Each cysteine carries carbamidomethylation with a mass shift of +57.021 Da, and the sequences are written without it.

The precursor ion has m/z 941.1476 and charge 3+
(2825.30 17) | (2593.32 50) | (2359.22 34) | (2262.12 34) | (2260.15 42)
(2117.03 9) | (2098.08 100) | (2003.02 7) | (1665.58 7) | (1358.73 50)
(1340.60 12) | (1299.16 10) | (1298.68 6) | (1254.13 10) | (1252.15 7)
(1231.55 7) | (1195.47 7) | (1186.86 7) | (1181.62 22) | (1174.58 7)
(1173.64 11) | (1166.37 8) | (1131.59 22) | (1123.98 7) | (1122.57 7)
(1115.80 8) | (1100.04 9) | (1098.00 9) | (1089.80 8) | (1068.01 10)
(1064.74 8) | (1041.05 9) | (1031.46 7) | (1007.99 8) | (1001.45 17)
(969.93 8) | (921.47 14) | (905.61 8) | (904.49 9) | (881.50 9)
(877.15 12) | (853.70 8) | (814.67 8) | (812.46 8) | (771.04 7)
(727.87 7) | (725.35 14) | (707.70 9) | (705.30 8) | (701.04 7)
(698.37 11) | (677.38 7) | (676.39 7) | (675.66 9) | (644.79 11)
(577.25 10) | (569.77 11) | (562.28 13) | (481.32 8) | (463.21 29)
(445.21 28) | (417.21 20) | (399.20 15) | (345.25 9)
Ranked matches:
1. EVSFVYPCRPEVPVLQNMSLSIEK [probable]
Mods: only the fixed ones | Mass error: +0.7 ppm | Bond coverage: 9 of 23 | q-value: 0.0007 | Source protein: ATP-binding cassette sub-family B member 5 (Abcb5, B5X0E4) | Protein positions: 1020-1043 | Neutral mass: 2820.421 Da | Order taken from the database: E1-V2, S3-F4, P7-R9, P10-V12, P13-Q16, S19-K24
Ion assignments: 676.39 (y6), 921.47 (y8 +NM), 1358.73 (y12), 2260.15 (y19), 2359.22 (y20 +V), 2593.32 (y22 +SF), 463.21 (b4), 562.28 (b5 +V), 725.35 (b6 +Y), 569.77 (b9^2 +PCR), 1007.99 (b17^2), 445.21 (b4-H2O), 577.25 (internal-YPCR)

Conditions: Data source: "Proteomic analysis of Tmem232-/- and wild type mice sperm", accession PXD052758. Origin (species): Mus musculus. Sample details: material: sperm from caudal epididymis; time: 8 weeks old; multiplexed genotypes: Tmem232 knockout and wild type. Proteins were digested with trypsin. Measured on timsTOF Pro. Fragment peaks have been charge-reduced to 1+ wherever their charge could be determined.